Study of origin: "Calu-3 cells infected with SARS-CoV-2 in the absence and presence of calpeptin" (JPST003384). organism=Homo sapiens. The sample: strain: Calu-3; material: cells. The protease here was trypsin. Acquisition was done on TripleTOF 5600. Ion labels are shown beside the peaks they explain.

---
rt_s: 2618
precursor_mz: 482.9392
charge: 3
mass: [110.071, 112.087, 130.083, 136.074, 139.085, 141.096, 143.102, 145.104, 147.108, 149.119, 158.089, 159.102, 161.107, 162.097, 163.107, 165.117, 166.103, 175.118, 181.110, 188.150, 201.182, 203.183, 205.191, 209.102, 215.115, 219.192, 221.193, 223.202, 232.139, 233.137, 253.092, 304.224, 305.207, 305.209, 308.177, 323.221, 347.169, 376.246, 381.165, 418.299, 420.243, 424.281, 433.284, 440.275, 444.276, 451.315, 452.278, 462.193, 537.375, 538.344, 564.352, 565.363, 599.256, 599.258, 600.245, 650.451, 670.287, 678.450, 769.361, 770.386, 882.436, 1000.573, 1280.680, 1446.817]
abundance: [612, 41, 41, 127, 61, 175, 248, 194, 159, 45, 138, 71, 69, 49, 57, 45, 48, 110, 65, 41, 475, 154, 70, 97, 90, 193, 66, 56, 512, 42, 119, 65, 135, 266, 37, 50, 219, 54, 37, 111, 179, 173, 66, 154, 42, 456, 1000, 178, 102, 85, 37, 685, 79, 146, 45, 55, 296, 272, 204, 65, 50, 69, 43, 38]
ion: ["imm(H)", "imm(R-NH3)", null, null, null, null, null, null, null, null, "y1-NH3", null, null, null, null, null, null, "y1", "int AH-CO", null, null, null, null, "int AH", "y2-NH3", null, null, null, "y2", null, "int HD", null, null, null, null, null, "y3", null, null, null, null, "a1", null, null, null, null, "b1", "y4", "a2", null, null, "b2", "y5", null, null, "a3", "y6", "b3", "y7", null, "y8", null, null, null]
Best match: (+304.21)-FLIVAHDDGR
Match confidence: 99%
Matched intensity: 52%
Bonds covered: 9 of 9
Source protein: Fascin (FSCN1, Q16658)
Taxon: Homo sapiens
Observed mass: 1445.796 Da
Order taken from the database: none